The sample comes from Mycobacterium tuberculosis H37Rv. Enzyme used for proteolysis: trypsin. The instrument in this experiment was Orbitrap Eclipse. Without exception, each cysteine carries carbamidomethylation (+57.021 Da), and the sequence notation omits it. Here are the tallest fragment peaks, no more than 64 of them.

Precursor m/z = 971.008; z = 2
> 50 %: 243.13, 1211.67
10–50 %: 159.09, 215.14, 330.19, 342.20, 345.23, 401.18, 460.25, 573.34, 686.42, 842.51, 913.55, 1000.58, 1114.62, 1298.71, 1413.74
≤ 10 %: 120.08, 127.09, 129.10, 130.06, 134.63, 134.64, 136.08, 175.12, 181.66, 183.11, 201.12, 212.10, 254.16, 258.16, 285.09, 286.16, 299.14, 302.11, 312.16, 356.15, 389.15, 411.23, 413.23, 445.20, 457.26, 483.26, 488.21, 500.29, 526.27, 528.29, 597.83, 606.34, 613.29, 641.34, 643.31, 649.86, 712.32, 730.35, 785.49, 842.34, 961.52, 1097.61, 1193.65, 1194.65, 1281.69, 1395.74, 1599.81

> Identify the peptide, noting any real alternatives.
LEVWDSPNSAGVIIDAVR
Probability: 99%
Could also be: none close

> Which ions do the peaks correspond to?
159.09 imm(W), 175.12 y1, 212.10 internal PN, 215.14 a2, 243.13 b2, 258.16 internal VW-CO, 286.16 internal VW, 299.14 internal SPN, 302.11 internal WD, 342.20 b3, 345.23 y3, 389.15 internal WDS, 401.18 internal VWD, 460.25 y4, 488.21 internal VWDS, 500.29 a4, 528.29 b4, 573.34 y5, 597.83 y12-NH3 2+, 606.34 y12 2+, 641.34 y13-NH3 2+, 643.31 b5, 649.86 y13 2+, 686.42 y6, 712.32 b6-H2O, 730.35 b6, 785.49 y7, 842.51 y8, 913.55 y9, 1000.58 y10, 1097.61 y11-NH3, 1114.62 y11, 1194.65 y12-NH3, 1211.67 y12, 1281.69 y13-NH3, 1298.71 y13, 1413.74 y14, 1599.81 y15

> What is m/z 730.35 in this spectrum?
For m/z 730.35, the assignment is b6: the first 6 residues (LEVWDS), charge 1+.